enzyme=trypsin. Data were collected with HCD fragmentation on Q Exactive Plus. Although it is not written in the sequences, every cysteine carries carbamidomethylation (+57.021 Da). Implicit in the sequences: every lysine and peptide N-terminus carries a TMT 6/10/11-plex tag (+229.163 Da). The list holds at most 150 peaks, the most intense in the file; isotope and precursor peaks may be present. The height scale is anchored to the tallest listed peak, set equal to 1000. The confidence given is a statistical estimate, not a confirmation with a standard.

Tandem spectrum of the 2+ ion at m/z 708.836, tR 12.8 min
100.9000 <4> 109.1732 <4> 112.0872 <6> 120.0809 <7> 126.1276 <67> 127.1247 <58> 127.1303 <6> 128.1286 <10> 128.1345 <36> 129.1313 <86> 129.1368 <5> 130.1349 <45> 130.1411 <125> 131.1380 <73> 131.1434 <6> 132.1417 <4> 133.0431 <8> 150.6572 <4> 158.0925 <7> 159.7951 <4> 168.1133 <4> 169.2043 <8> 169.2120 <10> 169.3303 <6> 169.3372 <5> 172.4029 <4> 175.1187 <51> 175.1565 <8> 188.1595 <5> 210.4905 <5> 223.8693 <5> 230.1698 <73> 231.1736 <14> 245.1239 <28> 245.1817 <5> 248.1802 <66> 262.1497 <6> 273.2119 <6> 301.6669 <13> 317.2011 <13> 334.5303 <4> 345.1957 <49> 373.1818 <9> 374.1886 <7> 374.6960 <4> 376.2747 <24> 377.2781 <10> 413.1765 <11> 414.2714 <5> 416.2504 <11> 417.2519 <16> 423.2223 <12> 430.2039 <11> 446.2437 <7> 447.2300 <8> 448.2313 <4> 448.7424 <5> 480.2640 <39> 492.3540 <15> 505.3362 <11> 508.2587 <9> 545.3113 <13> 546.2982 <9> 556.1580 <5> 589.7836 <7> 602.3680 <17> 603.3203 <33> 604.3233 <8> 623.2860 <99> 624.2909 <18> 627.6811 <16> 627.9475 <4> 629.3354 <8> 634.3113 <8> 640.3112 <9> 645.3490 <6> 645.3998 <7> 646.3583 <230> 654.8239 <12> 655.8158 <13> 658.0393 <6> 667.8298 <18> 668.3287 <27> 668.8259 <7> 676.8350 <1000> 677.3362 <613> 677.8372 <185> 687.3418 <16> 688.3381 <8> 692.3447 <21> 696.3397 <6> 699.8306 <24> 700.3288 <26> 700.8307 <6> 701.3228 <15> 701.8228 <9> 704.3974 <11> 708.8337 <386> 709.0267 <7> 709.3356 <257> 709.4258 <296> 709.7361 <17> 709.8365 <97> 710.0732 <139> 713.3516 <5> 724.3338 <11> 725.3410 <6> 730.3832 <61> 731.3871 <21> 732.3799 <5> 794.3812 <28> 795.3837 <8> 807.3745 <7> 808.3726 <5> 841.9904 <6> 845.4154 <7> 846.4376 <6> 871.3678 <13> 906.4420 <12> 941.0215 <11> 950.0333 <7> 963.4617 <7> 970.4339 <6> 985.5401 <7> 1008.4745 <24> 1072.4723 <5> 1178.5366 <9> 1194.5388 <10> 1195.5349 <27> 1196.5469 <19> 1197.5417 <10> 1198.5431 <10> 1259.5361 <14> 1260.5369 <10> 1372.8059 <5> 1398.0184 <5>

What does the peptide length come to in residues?
Number of residues: 10.

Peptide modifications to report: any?
Yes, modified as follows: oxidation on M5.

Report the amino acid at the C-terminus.
Arginine (R).

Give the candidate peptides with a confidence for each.
DYDTM[+15.9949]VGQSR
Estimated probability: 0.99

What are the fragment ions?
175.1187 y1, 262.1497 y2, 447.2300 y4, 546.2982 y5, 794.3812 y7, 1072.4723 y9, 345.1957 b1, 508.2587 b2, 623.2860 b3, 724.3338 b4, 871.3678 b5, 970.4339 b6, 158.0925 y1-NH3, 245.1239 y2-NH3, 373.1818 y3-NH3, 430.2039 y4-NH3, 629.3354 y6-CH4SO, 730.3832 y7-CH4SO, 845.4154 y8-CH4SO, 1008.4745 y9-CH4SO, 807.3745 b5-CH4SO, 906.4420 b6-CH4SO, 963.4617 b7-CH4SO, 317.2011 a1, 480.2640 a2, 696.3397 a4, 676.8350 precursor-CH4SO²⁺, 699.8306 precursor-H2O²⁺, 708.8337 precursor²⁺, 112.0872 Imm-R-NH3, 230.1698 cleaved tag, 126.1276 tag reporter, 127.1247 tag reporter, 127.1303 tag reporter, 128.1286 tag reporter, 128.1345 tag reporter, 129.1313 tag reporter, 129.1368 tag reporter, 130.1349 tag reporter, 130.1411 tag reporter, 131.1380 tag reporter, 131.1434 tag reporter, 132.1417 tag reporter M+1, 231.1736 cleaved tag M+1, 448.2313 y4 M+1, 624.2909 b3 M+1, 677.3362 precursor-CH4SO²⁺ M+1, 677.8372 precursor-CH4SO²⁺ M+2, 700.3288 precursor-H2O²⁺ M+1, 700.8307 precursor-H2O²⁺ M+2, 709.3356 precursor²⁺ M+1, 709.8365 precursor²⁺ M+2, 725.3410 b4 M+1, 731.3871 y7-CH4SO M+1, 795.3837 y7 M+1, 808.3726 b5-CH4SO M+1

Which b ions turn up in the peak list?
b1, b2, b3, b4, b5 and b6.

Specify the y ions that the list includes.
y1, y2, y4, y5, y7 and y9.

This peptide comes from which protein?
FlgO domain-containing protein (DQK91_11880, A0A6P1ZJI6), residues 292 to 301.